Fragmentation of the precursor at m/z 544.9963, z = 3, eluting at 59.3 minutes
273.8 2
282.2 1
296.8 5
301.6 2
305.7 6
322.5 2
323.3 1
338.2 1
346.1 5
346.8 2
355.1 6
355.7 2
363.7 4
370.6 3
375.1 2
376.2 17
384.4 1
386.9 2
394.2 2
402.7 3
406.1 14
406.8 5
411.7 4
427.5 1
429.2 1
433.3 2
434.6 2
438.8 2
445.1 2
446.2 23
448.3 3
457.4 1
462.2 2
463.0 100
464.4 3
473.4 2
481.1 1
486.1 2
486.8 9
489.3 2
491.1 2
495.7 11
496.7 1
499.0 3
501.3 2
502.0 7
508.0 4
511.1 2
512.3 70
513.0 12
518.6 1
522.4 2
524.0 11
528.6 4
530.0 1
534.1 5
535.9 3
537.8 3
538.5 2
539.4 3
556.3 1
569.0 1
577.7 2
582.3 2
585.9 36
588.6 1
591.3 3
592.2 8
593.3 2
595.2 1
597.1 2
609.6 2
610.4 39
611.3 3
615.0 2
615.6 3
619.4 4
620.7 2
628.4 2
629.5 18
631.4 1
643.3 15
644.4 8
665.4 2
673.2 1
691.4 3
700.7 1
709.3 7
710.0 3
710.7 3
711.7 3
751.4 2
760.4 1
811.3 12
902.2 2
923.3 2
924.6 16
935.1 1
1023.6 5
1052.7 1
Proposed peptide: [TMT6plex]-AASALPALVM[Oxidation]SK[TMT6plex]
Reliability: almost certain, 99%
Competing matches: none close
Molecular formula: C67[13C]8H131N15[15N]2O20S
Matched intensity: 66%
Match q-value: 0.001
Observed mass: 1631.967 Da
Order taken from the database: A1-L5, P6-A7
What each peak is: 376.2 is y1+, 610.4 is y3+, 709.3 is y4+, 495.7 is y7++, 643.3 is b5+, 811.3 is b7+, 406.1 is b7++, 924.6 is b8+, 463.0 is b8++, 1023.6 is b9+, 512.3 is b9++, 585.9 is b10++, 629.5 is b11++, 446.2 is y2-NH3+, 592.2 is y3-H2O+, 691.4 is y4-H2O+, 486.8 is y7-H2O++, 593.3 is y3-H2O+ iso1, 611.3 is y3+ iso1, 644.4 is b5+ iso1

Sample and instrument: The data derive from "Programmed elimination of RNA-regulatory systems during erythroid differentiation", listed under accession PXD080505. The study covers Homo sapiens and Mus musculus. Conditions of this sample: material: sorted blood reticulocytes; method: TMT multiplexed, SPS-MS3 with FAIMS; fraction: BPRP fraction 07. Cleavage enzyme: trypsin. Method used for fragmentation: CID. Fragment masses are of low resolution, good to about 0.5 m/z.